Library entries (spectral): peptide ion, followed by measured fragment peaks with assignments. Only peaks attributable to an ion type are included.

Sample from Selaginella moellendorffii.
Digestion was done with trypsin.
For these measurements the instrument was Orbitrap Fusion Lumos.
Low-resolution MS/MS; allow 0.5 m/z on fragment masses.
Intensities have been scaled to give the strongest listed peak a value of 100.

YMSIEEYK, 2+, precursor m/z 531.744
267.1:15 (a2);
295.2:18 (b2);
450.2:10 (y7²⁺);
523.1:83 (prec-H2O²⁺);
768.6:100 (y6);
769.5:43 (y6 iso1)
Confidence: fairly confident, 95%

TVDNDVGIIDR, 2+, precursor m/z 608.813
201.1:7 (b2);
403.4:28 (y3);
516.5:13 (y4);
528.3:9 (b5-NH3);
545.4:12 (b5);
573.5:61 (y5);
574.5:13 (y5 iso1);
600.2:100 (prec-H2O²⁺);
616.6:7 (a6);
626.3:13 (b6-H2O);
644.4:10 (b6);
672.6:19 (y6);
673.6:7 (y6 iso1);
787.6:10 (y7);
814.4:20 (b8);
901.7:12 (y8);
1016.7:89 (y9);
1017.7:34 (y9 iso1)
Confidence: confident, 99%

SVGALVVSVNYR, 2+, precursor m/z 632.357
410.4:23 (b5-H2O);
428.4:18 (b5);
452.3:19 (y3);
509.4:36 (b6-H2O);
510.5:16 (b6-H2O iso1);
527.5:35 (b6);
528.6:15 (b6 iso1);
539.6:15 (y10²⁺);
551.5:30 (y4);
552.5:10 (y4 iso1);
608.5:39 (b7-H2O);
609.6:16 (b7-H2O iso1);
623.3:52 (prec-H2O²⁺);
638.5:16 (y5);
695.6:16 (b8-H2O);
713.6:15 (b8);
737.6:100 (y6);
738.6:55 (y6 iso1);
812.7:9 (b9);
836.6:61 (y7);
837.6:40 (y7 iso1);
949.7:24 (y8);
950.8:15 (y8 iso1);
1077.8:12 (y10)
Confidence: confident, 99%